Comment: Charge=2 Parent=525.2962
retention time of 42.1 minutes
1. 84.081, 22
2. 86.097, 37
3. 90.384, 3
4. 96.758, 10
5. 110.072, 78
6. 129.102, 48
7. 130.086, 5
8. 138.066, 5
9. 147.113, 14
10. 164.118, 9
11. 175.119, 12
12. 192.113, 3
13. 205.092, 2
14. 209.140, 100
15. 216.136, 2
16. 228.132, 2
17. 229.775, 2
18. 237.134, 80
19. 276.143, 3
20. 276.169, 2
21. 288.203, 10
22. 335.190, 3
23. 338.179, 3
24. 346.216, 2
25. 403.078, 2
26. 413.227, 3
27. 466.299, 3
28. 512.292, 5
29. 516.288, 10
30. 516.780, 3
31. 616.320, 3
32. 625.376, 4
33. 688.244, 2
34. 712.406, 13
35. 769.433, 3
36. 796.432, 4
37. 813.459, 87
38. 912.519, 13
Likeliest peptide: HVTSIVHTR
P(correct): 99%
Other possibilities: none in contention
Mods: none
Elemental formula: C45H76N16O13
Theoretical neutral mass: 1048.5778 Da
Precursor error: +0.1 ppm
Cleavages seen: 8 of 8
Precursor neutral mass: 1048.578 Da
Residues the ladder does not order: none
Explained peaks:
immonium L/I	86.097
immonium H	110.072
y1	175.119
a2	209.140
b2	237.134
y2	276.169
b3	338.179
y3	413.227
y4	512.292
precursor-H2O++	516.288
precursor-NH3++	516.780
y5	625.376
y6	712.406
y7-NH3	796.432
y7	813.459
y8	912.519

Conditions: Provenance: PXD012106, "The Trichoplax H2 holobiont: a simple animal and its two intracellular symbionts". This one is from Trichoplax sp. H2. Recorded for this sample: material: whole animals. Enzymatic digestion was performed using trypsin. Instrument used: Q Exactive. Fragmentation used: HCD.